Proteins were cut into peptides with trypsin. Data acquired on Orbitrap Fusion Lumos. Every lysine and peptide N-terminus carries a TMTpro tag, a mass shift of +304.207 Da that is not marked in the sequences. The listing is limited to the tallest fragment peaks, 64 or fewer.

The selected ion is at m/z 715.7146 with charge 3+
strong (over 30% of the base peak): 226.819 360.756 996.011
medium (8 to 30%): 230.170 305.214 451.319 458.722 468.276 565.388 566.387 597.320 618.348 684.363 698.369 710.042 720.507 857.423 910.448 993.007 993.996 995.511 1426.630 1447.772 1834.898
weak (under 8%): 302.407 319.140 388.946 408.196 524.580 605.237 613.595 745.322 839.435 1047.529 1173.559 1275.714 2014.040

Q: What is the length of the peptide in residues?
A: It contains 13 residues.

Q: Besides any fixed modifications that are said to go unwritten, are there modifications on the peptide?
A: No, none.

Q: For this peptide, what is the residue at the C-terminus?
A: The residue is lysine (K).

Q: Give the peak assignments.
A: 451.319 = y1 +K | 720.507 = y3 +IR | 360.756 = y3^2 | 618.348 = y8^2 | 1447.772 = y10 +PD | 839.435 = y12^2 +ET | 468.276 = b1 +Y | 597.320 = b2 +E | 698.369 = b3 +T | 910.448 = b5 +PD | 710.042 = p-17^3 | 305.214 = cleaved tag

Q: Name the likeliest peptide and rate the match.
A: YETPDEAEADIRK, very high

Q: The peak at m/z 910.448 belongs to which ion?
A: You are looking at b5 at m/z 910.448, which corresponds to the first 5 residues (YETPD), charge 1+.